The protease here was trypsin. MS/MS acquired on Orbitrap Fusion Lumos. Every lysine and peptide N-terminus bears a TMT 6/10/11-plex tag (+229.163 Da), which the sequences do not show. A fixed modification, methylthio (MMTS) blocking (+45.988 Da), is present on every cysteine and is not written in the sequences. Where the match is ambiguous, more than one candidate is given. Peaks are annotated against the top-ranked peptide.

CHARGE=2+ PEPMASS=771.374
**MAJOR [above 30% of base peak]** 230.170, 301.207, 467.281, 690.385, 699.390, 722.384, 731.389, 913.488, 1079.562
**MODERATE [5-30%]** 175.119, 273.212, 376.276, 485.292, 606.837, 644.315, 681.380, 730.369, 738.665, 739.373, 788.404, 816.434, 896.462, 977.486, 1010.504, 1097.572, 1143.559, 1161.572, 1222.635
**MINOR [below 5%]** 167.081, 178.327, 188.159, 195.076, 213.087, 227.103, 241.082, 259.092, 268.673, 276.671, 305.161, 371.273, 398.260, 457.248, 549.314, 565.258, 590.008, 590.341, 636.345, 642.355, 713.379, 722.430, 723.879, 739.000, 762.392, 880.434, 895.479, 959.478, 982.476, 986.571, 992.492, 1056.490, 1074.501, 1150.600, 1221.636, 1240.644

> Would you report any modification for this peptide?
Yes, specifically phosphorylation on S3 and oxidation on M6.

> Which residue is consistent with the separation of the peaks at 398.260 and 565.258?
gap=166.998; residue=serine (S) with phosphorylation; residue mass=166.998

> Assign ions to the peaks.
mz,ion
175.119,y1
230.170,tag ion
273.212,a1
301.207,b1
305.161,y2-NH3
398.260,b2
467.281,b3-H3PO4
549.314,y4
565.258,b3
636.345,y5
722.384,precursor-H3PO4^2+
739.373,precursor-CH4SO^2+
816.434,y7-CH4SO
880.434,y7
913.488,y8-CH4SO
959.478,y8-H2O
977.486,y8
1143.559,y10-H3PO4

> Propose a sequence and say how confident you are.
APS[Phospho]PPM[Oxidation]SQVFR
Est. probability: 0.99
Also possible: none

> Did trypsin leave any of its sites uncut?
Count: 0.

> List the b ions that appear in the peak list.
b1, b2 and b3.

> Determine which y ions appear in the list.
y1, y4, y5, y7 and y8.

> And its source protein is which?
Eukaryotic translation initiation factor 4E transporter (Eif4enif1, Q9EST3), residues 561 to 571.